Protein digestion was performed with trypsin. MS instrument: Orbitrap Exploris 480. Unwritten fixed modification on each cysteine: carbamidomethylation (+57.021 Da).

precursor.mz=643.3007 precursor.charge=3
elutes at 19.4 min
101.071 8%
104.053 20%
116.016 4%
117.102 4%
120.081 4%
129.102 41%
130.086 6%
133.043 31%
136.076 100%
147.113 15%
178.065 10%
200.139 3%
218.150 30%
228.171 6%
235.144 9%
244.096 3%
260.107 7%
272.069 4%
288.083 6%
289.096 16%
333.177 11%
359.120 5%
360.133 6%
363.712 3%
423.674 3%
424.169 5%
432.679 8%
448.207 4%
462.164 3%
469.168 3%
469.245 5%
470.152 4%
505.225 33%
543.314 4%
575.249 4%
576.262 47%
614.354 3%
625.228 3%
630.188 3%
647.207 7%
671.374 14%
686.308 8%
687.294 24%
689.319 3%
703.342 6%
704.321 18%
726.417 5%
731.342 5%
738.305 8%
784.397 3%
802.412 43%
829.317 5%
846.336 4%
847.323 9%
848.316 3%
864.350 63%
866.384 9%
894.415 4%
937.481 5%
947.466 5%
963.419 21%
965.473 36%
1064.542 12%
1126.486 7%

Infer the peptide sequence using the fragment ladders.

Precursor record: m/z 643.3007 | charge 3+ | neutral mass 1926.880 Da.

y series, read from the C-terminus, beginning at water plus a proton (19.018):
y1 147.113: +128.095 = K
y2 218.150: +71.037 = A
y3 333.177: +115.027 = D
y4 448.207: +115.030 = D
y5 505.225: +57.018 = G
y6 576.262: +71.037 = A
y7 704.321: +128.059 = Q
y8 864.350: +160.029 = C(+57.02)
y9 963.419: +99.069 = V
y10 1126.486: +163.067 = Y
Gap between the last y ion and the whole peptide (MH+): 801.40 = a stretch that the mass alone does not identify

b ions in order from the N-terminus, measured from a proton (1.007):
b2 228.171: +227.164 = perhaps K + V (order unknown)
b? 543.314: +315.143 = a stretch that the mass alone does not identify
b? 614.354: +71.040 = A
b? 671.374: +57.020 = G
b? 802.412: +131.038 = M
b? 965.473: +163.061 = Y
b? 1064.542: +99.069 = V

What the steps support is (227.164 Da)(315.143 Da)AGMYVCQAGDDAK; they leave the rest open.

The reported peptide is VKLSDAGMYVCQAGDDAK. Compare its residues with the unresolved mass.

227.164 = VK (calculated 227.163)
315.143 = LSD (calculated 315.143)
Whole peptide: calculated 1926.882 Da, measured 1926.880.

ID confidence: very high
Annotation:
y(1) 147.113
y(2) 218.150
y(3) 333.177
y(4) 448.207
y(5) 505.225
y(6) 576.262
y(7) 704.321
y(8) 864.350
y(8) 2+ 432.679
y(9) 963.419
y(10) 1126.486
b(2) 228.171
b(5) 543.314
b(6) 614.354
b(7) 671.374
b(8) 802.412
b(9) 965.473
b(10) 1064.542
y(1)-H2O 129.102
y(1)-NH3 130.086
y(2)-H2O 200.139
y(7)-H2O 686.308
y(7)-NH3 687.294
y(8)-H2O 846.336
y(8)-NH3 847.323
y(8)-H2O 2+ 423.674
y(8)-NH3 2+ 424.169
b(8)-H2O 784.397
b(9)-H2O 947.466
a(9) 937.481
int VC 260.107
int GDD 288.083
int CQ 289.096
int AGDD 359.120
int CQA 360.133
imm. Q 101.071
imm. M 104.053
imm. C(cam) 133.043
imm. Y 136.076